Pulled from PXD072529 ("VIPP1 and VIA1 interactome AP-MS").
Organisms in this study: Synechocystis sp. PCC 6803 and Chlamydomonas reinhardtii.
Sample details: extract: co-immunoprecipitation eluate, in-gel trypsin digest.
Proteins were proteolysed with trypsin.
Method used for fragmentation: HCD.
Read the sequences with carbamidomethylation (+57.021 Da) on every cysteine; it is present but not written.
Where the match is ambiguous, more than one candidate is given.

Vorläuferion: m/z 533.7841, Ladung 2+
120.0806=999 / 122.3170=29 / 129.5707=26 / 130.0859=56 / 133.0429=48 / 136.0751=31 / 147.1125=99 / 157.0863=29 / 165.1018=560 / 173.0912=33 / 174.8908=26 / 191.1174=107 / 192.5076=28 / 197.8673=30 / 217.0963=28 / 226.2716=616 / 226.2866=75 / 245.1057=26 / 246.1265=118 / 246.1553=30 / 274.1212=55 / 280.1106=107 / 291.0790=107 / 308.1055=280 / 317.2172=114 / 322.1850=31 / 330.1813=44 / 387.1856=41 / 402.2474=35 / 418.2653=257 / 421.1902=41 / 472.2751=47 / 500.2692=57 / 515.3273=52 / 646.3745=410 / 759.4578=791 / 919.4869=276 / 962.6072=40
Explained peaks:
147.1125: y1
317.2172: y3
418.2653: y4
646.3745: y6
759.4578: y7
919.4869: y8
308.1055: b2
421.1902: b3
130.0859: y1-NH3
280.1106: a2
246.1265: int. CL-CO
274.1212: int. CL
387.1856: int. LDTG
120.0806: imm. F
133.0429: imm. C(cam)
What it could be: {"FCLLDTGLK": 0.99}
Elemental formula: C48H79N11O14S; Theoretical neutral mass: 1065.5529 Da; Bonds covered: 6 of 8; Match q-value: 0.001; Organism: Chlamydomonas reinhardtii; Precursor neutral mass: 1065.554 Da; Stretches of unproven order: L4-D5, G7-L8